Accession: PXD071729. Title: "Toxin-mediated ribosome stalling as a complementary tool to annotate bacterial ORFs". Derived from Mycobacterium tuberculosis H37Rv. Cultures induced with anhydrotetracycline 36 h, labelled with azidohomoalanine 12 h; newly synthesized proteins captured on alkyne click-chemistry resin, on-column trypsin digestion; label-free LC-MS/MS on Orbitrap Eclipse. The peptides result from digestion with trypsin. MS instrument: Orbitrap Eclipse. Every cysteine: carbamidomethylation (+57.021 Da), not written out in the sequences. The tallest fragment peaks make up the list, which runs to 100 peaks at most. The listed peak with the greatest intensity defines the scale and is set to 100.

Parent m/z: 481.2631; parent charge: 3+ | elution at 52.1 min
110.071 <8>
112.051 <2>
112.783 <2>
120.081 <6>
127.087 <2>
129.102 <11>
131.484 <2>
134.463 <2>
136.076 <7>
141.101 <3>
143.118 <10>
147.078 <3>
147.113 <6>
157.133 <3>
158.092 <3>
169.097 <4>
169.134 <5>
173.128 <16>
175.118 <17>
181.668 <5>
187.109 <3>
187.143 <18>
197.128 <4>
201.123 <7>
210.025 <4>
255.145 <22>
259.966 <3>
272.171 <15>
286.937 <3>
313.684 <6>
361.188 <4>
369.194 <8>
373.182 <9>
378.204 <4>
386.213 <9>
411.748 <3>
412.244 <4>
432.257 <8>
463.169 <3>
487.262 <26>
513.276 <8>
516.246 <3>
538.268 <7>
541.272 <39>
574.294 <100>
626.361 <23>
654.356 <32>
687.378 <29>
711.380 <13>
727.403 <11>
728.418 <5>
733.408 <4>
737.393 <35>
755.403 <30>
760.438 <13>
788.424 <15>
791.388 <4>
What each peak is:
175.12 → y1+ +R
272.17 → y2+ +P
386.21 → y3+ +N
487.26 → y4+ +T
574.29 → y5+ +S
687.38 → y6+ +I
788.42 → y7+ +T
373.18 → b3+ +TDR
541.27 → b5+ +PA
654.36 → b6+ +I
755.40 → b7+ +T
378.20 → b7++
158.09 → y1-NH3+
255.15 → y2-NH3+
737.39 → b7-H2O+
513.28 → a5+
626.36 → a6+
727.40 → a7+
141.10 → int PA-CO
169.10 → int PA
173.13 → int IS-CO
201.12 → int IS
Rank 1: TDRPAITISTNPR, firm, 99%
Mods: none
Matched intensity: 70%
Cleavages seen: 9 of 12
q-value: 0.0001
Taxon: Mycobacterium tuberculosis
Measured neutral mass: 1440.767 Da